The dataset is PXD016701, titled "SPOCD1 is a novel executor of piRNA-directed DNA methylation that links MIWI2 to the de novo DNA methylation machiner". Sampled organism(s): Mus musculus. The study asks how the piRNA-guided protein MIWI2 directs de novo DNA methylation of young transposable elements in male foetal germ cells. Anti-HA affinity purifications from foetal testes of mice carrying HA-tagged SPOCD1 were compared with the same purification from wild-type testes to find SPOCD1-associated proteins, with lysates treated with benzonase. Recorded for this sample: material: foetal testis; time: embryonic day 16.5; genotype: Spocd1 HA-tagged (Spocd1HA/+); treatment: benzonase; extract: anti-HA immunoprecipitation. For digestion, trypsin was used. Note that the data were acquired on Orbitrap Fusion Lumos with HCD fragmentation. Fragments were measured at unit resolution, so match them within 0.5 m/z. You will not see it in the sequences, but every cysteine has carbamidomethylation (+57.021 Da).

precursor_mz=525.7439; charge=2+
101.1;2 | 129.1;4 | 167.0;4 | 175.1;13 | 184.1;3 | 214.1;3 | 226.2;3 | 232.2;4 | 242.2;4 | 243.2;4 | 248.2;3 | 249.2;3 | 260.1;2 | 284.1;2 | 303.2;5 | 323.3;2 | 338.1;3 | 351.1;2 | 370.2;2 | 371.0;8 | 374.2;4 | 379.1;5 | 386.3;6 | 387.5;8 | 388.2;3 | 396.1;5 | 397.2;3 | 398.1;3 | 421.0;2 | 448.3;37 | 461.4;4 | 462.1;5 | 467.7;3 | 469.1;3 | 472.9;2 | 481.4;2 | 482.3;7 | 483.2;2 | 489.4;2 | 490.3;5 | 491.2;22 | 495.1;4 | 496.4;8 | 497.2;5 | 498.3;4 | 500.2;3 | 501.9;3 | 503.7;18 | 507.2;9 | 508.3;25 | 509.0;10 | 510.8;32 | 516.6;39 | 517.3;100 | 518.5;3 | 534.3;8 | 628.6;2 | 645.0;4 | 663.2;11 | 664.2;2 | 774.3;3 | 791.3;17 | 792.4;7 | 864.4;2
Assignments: 101.1 (a1); 175.1 (y1); 232.2 (a2); 260.1 (b2); 303.2 (y2); 370.2 (b3-H2O); 371.0 (b3-NH3); 374.2 (y3); 388.2 (b3); 500.2 (b4-NH3); 516.6 (parent-H2O 2+); 534.3 (y4); 663.2 (y5); 664.2 (y5 isotope); 774.3 (y6-NH3); 791.3 (y6); 792.4 (y6 isotope)
Possible sequences:
#1 QMQECAKR - 99%
Chemical formula: C40H71N15O14S2 | Theoretical neutral mass: 1049.4746 Da | Bond coverage: 6 of 7 | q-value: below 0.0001 | Precursor neutral mass: 1049.473 Da